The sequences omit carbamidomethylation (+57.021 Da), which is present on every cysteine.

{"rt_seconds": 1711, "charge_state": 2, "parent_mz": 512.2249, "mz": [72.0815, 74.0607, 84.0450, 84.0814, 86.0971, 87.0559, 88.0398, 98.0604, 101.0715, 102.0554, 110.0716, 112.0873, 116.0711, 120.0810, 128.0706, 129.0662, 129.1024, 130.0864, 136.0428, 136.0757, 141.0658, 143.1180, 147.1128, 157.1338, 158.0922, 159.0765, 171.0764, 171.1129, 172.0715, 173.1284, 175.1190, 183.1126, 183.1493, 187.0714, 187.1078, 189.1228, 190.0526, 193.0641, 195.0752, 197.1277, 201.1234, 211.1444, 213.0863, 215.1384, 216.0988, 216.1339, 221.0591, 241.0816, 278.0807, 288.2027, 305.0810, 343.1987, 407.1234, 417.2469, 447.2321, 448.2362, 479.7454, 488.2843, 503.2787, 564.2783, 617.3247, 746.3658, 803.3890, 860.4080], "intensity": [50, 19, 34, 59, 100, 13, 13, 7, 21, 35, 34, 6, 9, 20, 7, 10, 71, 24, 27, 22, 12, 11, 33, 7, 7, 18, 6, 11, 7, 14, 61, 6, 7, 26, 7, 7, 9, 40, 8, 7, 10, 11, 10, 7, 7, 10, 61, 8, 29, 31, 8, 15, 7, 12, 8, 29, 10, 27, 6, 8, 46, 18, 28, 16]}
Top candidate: M[+31.9898]GGEEAEIR
Match probability: 0.90
PTMs: dioxidation on M1 | Molecular formula: C39H66N12O18S | Calculated mass: 1022.4339 Da | Error: +1.3 ppm | Share of listed intensity explained: 45% | Backbone bonds with an ion: 8 of 8 | Taxon: Homo sapiens | Precursor neutral mass: 1022.435 Da | Stretches of unproven order: none
Peak identities: 86.0971 (L/I immonium), 221.0591 (b2), 175.1190 (y1), 617.3247 (y5), 193.0641 (a2), 102.0554 (E immonium), 84.0450 (E-H2O immonium), 288.2027 (y2), 278.0807 (b3), 803.3890 (y7), 488.2843 (y4), 136.0428 (a1), 746.3658 (y6), 860.4080 (y8), 417.2469 (y3), 158.0922 (y1-NH3), 407.1234 (b4), 112.0873 (R-NH3 immonium)

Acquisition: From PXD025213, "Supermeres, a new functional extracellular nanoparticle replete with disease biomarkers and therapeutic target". This one is from Homo sapiens. Digestion: trypsin. The mass spectrometer used was Q Exactive Plus, with HCD as the fragmentation method.